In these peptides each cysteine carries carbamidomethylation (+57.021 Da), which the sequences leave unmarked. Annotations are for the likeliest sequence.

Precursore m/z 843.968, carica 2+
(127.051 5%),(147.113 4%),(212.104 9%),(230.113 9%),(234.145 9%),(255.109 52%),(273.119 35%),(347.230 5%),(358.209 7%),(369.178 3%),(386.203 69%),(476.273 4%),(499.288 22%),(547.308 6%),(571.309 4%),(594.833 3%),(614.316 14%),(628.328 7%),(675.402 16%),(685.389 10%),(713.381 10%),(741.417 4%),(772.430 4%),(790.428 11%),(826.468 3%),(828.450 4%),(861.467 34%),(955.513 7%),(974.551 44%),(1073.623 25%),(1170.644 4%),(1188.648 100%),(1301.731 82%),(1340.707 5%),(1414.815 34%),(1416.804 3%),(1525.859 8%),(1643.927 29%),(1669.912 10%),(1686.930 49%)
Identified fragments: [(1188.648, "y11"), (1301.731, "y12"), (386.203, "b3"), (255.109, "b2-18"), (1686.930, "precursor"), (974.551, "y9"), (273.119, "b2"), (1414.815, "y13"), (861.467, "y8"), (1073.623, "y10"), (499.288, "b4"), (675.402, "y6"), (614.316, "b5"), (790.428, "y7"), (713.381, "b6"), (685.389, "a6"), (234.145, "y2"), (1525.859, "y14-17"), (358.209, "a3"), (547.308, "y5"), (1340.707, "b12"), (347.230, "y3"), (147.113, "y1"), (476.273, "y4"), (1170.644, "y11-18"), (369.178, "b3-17"), (826.468, "b7"), (594.833, "y11^2+")]
Likeliest peptide: [Carbamyl]-TQLIDVIADKAELSK (confidence 0.90)
Modifications: carbamylation on the N-terminus
Formula: C73H127N19O26
Calculated mass: 1685.9200 Da
Cleavages seen: 13 of 14
Precursor neutral mass: 1685.921 Da
Order not fixed by the main ion series: T1-Q2

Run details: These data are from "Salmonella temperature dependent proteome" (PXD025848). Sample from Salmonella enterica subsp. enterica serovar Typhimurium str. 14028S. Sample details: strain: 14028s (NCTC 12023); genotype: wild type; material: whole cell lysate; treatment: growth temperature 20 °C; medium: LB medium. Digestion protease: trypsin. Instrument | Q Exactive.